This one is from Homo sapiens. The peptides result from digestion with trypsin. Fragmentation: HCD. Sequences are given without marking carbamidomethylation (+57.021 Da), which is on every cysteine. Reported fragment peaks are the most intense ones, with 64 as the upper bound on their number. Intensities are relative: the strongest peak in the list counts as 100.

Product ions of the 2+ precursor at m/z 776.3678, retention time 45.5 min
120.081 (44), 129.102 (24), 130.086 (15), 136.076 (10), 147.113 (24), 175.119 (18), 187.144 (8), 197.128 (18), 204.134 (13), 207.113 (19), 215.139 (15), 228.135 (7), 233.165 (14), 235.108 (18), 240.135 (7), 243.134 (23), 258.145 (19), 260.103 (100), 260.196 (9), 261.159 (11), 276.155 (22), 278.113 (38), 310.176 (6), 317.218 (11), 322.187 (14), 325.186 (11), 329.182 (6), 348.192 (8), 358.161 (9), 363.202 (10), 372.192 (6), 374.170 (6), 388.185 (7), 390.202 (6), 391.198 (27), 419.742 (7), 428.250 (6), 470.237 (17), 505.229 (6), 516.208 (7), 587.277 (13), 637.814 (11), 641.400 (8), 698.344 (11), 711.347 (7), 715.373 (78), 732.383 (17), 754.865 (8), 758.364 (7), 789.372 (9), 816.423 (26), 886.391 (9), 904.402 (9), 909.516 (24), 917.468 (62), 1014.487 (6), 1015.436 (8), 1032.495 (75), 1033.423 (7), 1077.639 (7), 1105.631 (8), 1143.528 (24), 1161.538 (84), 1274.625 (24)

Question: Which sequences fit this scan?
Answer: [+43.0058]-SFLEDTTPARDEK
Reliability: 99%

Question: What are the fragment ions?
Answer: 120.081 immonium F, 129.102 y1-H2O, 130.086 y1-NH3, 147.113 y1, 215.139 internal LE-CO, 233.165 internal FL-CO, 243.134 internal LE, 258.145 y2-H2O, 260.103 b2-H2O, 261.159 internal FL, 276.155 y2, 278.113 b2, 358.161 internal LED, 363.202 a3, 372.192 internal FLE-H2O, 390.202 internal FLE, 391.198 b3, 505.229 internal FLED, 637.814 y11++, 698.344 y6-NH3, 711.347 y12++, 715.373 y6, 816.423 y7, 917.468 y8, 1014.487 y9-H2O, 1032.495 y9, 1274.625 y11

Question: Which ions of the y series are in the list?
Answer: y1, y2, y6, y7, y8, y9, y11 and y12.